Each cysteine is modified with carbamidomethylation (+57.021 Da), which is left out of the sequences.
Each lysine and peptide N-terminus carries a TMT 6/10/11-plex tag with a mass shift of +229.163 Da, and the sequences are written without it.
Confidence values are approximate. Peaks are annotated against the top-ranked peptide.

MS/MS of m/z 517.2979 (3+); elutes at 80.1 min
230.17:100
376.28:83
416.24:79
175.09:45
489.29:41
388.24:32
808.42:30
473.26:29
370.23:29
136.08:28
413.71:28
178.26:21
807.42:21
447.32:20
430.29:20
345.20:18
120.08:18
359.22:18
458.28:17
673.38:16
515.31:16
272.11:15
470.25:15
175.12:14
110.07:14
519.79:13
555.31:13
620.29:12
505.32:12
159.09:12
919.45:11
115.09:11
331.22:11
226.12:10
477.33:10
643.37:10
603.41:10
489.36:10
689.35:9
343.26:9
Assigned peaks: 230.17 tag ion, 376.28 y1+, 473.26 b2+, 489.36 y2+, 603.41 y3+, 620.29 b3+
Peptide candidates:
1. QDM(ox)VDLNIK, probability 0.98
Theoretical neutral mass: 1548.8587 Da
Mass error: +8.5 ppm
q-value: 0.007
Protein: Vitamin B12 dependent methionine synthase activation region (Dhaf_3878, B8FSA6)
Location: 34-42
Precursor neutral mass: 1548.872 Da

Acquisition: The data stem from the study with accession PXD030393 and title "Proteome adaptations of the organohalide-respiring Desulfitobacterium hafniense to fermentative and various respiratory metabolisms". The sample was taken from Desulfitobacterium hafniense DCB-2. The sample: strain: DCB-2; material: cells; extract: OFF-Gel peptide fraction; fraction: 01. Proteolytic enzyme: trypsin. Recorded with HCD fragmentation (instrument: Orbitrap Fusion Lumos).